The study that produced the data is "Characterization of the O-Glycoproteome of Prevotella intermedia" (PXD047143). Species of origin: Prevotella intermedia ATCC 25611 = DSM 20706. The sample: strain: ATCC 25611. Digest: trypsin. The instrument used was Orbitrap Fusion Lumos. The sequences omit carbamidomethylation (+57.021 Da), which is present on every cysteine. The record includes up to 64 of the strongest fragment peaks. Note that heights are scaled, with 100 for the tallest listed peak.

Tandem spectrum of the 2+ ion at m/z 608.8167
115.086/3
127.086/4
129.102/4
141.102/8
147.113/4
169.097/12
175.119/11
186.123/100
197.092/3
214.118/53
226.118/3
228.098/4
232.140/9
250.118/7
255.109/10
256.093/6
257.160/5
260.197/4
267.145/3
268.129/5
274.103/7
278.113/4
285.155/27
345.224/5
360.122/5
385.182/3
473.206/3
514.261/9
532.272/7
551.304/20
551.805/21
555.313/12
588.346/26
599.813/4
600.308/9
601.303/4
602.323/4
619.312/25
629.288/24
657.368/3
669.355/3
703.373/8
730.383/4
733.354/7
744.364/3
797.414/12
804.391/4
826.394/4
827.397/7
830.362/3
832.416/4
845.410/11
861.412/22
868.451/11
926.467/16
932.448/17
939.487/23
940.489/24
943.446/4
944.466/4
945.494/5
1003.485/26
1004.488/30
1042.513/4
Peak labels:
- 175.119: y(1)
- 255.109: b(2)-NH3
- 257.160: y(2)-NH3
- 514.261: b(4)
- 551.304: y(10)^2+
- 551.805: y(10)^2+ iso1
- 588.346: y(6)
- 599.813: prec-H2O^2+
- 600.308: prec-NH3^2+
- 629.288: b(5)
- 703.373: y(7)
- 830.362: b(8)
- 832.416: y(8)
- 943.446: b(9)
- 945.494: y(9)
- 1042.513: b(10)
Proposed peptide: DRIEN[Deamidated]SGGLVR [0.99]
Mods: deamidation on N5
Elemental formula: C49H85N17O19
Share of listed intensity explained: 23%
Bonds covered: 8 of 10
Measured neutral mass: 1215.619 Da
Order taken from the database: S6-G8